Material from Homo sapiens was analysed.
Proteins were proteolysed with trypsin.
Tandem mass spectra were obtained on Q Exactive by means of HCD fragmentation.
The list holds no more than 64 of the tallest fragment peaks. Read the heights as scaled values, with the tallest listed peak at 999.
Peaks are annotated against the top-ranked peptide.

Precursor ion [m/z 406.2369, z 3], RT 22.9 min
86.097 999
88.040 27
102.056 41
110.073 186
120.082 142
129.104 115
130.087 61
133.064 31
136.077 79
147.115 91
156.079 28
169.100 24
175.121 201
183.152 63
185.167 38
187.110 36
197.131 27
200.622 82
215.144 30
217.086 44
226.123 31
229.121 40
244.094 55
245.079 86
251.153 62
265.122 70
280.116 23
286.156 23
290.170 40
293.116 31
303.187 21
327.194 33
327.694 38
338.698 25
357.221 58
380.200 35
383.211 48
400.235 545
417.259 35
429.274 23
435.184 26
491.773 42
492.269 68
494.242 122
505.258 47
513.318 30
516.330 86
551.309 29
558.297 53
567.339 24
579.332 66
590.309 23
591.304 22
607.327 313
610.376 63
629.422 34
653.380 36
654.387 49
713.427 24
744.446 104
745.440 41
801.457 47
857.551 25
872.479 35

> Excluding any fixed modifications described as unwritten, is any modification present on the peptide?
No, there is none to report.

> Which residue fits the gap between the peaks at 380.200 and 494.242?
Between the peaks lies a gap of 114.042, matching asparagine (N), for which the residue mass is 114.043.

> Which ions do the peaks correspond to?
86.097,imm L/I
400.235,y3
607.327,b5
175.121,y1
110.073,imm H
494.242,b4
200.622,y3++
579.332,a5
610.376,y5
251.153,b2
244.094,int. EN
383.211,y3-NH3
102.056,imm E
380.200,b3
226.123,int. PQ
513.318,y4
286.156,y2-NH3

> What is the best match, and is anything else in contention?
LHENLPIPQR, 99%

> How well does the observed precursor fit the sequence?
Expected m/z 406.2314; deviation +13.5 ppm.